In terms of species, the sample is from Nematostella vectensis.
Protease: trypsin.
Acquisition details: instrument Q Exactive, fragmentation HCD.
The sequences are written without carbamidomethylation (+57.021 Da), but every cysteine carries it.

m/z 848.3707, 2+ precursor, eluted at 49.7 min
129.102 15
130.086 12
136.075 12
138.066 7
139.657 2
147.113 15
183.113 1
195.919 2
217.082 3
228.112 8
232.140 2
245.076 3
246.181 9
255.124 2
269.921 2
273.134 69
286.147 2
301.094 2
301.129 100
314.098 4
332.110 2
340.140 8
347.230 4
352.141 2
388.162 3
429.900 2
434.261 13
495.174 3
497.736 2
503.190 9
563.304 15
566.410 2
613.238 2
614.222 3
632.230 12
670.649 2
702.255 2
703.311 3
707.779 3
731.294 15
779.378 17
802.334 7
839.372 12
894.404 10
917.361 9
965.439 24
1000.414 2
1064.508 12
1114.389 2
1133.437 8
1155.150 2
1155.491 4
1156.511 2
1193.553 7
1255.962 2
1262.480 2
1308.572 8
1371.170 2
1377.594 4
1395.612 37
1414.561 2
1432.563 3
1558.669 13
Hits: unassigned